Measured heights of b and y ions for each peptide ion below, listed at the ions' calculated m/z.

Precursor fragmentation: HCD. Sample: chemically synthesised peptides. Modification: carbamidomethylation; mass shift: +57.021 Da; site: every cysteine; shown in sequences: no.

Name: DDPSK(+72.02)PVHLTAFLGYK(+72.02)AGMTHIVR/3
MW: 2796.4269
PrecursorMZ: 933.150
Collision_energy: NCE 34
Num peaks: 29
175.119 100 y1
231.061 4 b2
313.193 6 y5^2
328.114 4 b3
387.271 4 y3
407.224 7 y7^2
442.742 4 y8^2
524.330 8 y4
542.800 9 y9^2
615.262 3 b5
625.378 7 y5
709.385 5 y12^2
756.419 8 y6
813.440 59 y7
884.477 72 y8
948.442 5 b8
1084.593 28 y9
1092.093 9 y19^2
1162.574 9 b10
1233.611 10 b11
1247.656 10 y10
1304.678 46 y11
1341.707 31 y23^2
1380.679 12 b12
1417.762 7 y12
1550.785 9 b14
1635.868 5 y14
1713.848 4 b15
1736.915 7 y15

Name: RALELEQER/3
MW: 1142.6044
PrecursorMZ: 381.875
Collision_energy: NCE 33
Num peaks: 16
171.118 1 b3^2
175.119 28 y1
216.614 1 y3^2
228.146 15 b2
235.640 1 b4^2
304.162 13 y2
337.677 1 y5^2
341.230 44 b3
432.220 43 y3
470.272 100 b4
561.263 37 y4
583.356 18 b5
674.347 10 y5
712.399 2 b6
803.389 1 y6
840.457 1 b7

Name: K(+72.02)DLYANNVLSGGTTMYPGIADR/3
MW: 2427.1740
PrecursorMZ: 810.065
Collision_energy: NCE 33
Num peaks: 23
175.119 100 y1
181.095 5 y3^2
290.146 14 y2
314.674 8 y6^2
316.150 55 b2
361.183 24 y3
429.234 56 b3
474.267 9 y4
531.289 48 y5
591.285 8 y11^2
592.298 12 b4
628.341 92 y6
652.828 5 b12^2
663.335 11 b5
777.378 21 b6
791.405 38 y7
949.454 5 b17^2
990.489 5 b8
1000.481 11 y19^2
1070.025 49 b20^2
1127.538 5 b21^2
1325.615 10 y13
1438.699 8 y14

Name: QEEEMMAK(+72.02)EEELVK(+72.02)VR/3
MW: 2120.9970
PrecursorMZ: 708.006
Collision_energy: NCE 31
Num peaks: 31
175.119 58 y1
237.655 1 y3^2
258.108 7 b2
274.187 39 y2
287.190 6 y4^2
343.732 3 y5^2
387.151 7 b3
408.253 1 y6^2
472.774 1 y7^2
474.303 85 y3
516.194 17 b4
525.218 2 b8^2
573.372 100 y4
589.739 2 b9^2
637.354 6 y9^2
647.234 17 b5
654.260 2 b10^2
672.872 1 y10^2
686.456 64 y5
778.275 18 b6
815.499 46 y6
849.312 17 b7
924.916 1 b14^2
944.541 51 y7
974.450 2 b15^2
1049.428 8 b8
1073.584 41 y8
1178.470 3 b9
1273.700 6 y9
1344.737 1 y10
1436.556 1 b11

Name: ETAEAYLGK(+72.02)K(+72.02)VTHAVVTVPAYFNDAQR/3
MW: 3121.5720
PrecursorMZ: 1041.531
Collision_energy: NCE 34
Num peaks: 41
175.119 4 y1
231.098 2 b2
302.135 4 b3
303.178 1 y2
374.215 11 y3
431.177 3 b4
489.242 1 y4
502.214 4 b5
541.257 5 y9^2
603.284 3 y5
665.278 4 b6
750.353 6 y6
786.899 1 b13^2
822.417 3 b14^2
835.383 1 b8
844.431 1 y15^2
871.952 1 b15^2
913.416 7 y7
984.453 5 y8
1035.499 1 b9
1044.547 1 y18^2
1081.506 100 y9
1144.605 1 y19^2
1173.116 3 y20^2
1180.575 7 y10
1229.658 3 y21^2
1235.615 1 b10
1281.622 13 y11
1311.190 2 y22^2
1334.684 1 b11
1346.708 1 y23^2
1380.691 11 y12
1479.759 5 y13
1550.796 4 y14
1572.790 1 b13
1643.828 1 b14
1687.855 2 y15
1742.896 1 b15
1788.903 2 y16
1841.964 1 b16
1887.971 1 y17

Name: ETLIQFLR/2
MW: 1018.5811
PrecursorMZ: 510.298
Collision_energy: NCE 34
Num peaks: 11
175.119 34 y1
231.098 11 b2
288.203 11 y2
338.711 2 y5^2
344.182 3 b3
435.271 34 y3
563.330 100 y4
585.324 2 b5
676.414 61 y5
789.498 38 y6
890.546 4 y7

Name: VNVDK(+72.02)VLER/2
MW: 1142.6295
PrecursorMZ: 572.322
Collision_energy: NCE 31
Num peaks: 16
175.119 32 y1
214.119 100 b2
304.162 15 y2
313.187 12 b3
358.719 2 y5^2
417.246 29 y3
428.214 9 b4
465.766 3 y7^2
516.314 36 y4
522.788 2 y8^2
628.330 4 b5
716.430 36 y5
727.398 2 b6
831.457 86 y6
930.525 67 y7
1044.568 22 y8

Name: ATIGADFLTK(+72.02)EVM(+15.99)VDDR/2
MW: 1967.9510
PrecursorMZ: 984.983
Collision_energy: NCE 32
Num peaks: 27
173.092 59 b2
175.119 100 y1
290.146 82 y2
343.198 35 b4
405.173 51 y3
414.235 7 b5
504.241 45 y4
529.262 22 b6
540.255 2 y8^2
610.314 2 b11^2
651.277 46 y5
676.330 18 b7
720.856 1 y11^2
750.345 32 y6
778.369 1 y12^2
789.414 4 b8
879.388 28 y7
890.462 9 b9
898.940 8 y15^2
949.464 3 y16^2
1079.504 46 y8
1180.551 70 y9
1293.635 34 y10
1440.704 1 y11
1555.731 2 y12
1564.793 4 b14
1683.789 2 y14

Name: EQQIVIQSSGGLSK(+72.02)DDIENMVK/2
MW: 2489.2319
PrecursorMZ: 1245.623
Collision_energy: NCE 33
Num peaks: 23
147.113 16 y1
246.181 12 y2
258.108 46 b2
377.222 9 y3
386.167 100 b3
491.265 32 y4
499.251 48 b4
598.320 32 b5
620.307 29 y5
711.404 8 b6
733.391 28 y6
848.418 21 y7
963.445 20 y8
1163.561 16 y9
1250.593 29 y10
1363.677 8 y11
1420.699 14 y12
1477.720 21 y13
1564.752 10 y14
1651.784 23 y15
1779.843 8 y16
1892.927 18 y17
1991.995 7 y18

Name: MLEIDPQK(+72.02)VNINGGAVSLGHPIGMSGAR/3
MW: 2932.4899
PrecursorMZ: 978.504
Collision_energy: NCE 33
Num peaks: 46
175.119 15 y1
245.132 42 b2
303.178 4 y3
346.181 2 y7^2
374.174 57 b3
390.210 7 y4
463.237 4 y9^2
487.258 2 b4
491.748 2 y10^2
521.250 3 y5
548.290 2 y11^2
578.271 21 y6
591.806 4 y12^2
602.285 9 b5
641.340 3 y13^2
677.358 2 b11^2
691.356 5 y7
705.370 2 y15^2
733.880 9 y16^2
734.379 6 b12^2
788.408 100 y8
790.902 11 y17^2
791.401 16 b14^2
847.444 7 y18^2
904.465 14 y19^2
925.467 16 y9
953.999 10 y20^2
982.489 30 y10
1027.513 3 b8
1054.057 9 y21^2
1095.573 12 y11
1118.087 2 y22^2
1166.613 18 y23^2
1182.605 37 y12
1224.127 4 y24^2
1281.673 16 y13
1352.710 7 y14
1353.708 5 b11
1409.732 6 y15
1466.753 13 y16
1467.751 13 b12
1580.796 21 y17
1581.794 21 b14
1693.880 5 y18
1807.923 8 y19
1906.992 4 y20

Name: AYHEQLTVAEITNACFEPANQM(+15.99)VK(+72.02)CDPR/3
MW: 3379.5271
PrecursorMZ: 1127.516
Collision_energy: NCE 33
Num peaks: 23
175.119 7 y1
272.172 100 y2
372.167 5 b3
387.199 3 y3
471.738 1 b8^2
501.209 5 b4
507.256 1 b9^2
571.777 3 b10^2
628.320 1 b11^2
629.268 8 b5
678.843 3 b12^2
735.865 1 b13^2
742.352 14 b6
771.383 7 b14^2
843.400 9 b7
942.468 12 b8
1013.505 15 b9
1142.548 20 b10
1255.632 9 b11
1269.575 1 y21^2
1356.679 3 b12
1470.722 2 b13
1541.759 4 b14

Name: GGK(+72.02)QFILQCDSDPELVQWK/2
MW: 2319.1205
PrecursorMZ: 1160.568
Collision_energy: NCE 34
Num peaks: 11
147.113 15 y1
315.166 100 b3
333.192 40 y2
461.251 30 y3
560.319 25 y4
590.293 37 b5
673.403 21 y5
703.377 13 b6
899.499 92 y7
1101.557 12 y9
1216.584 9 y10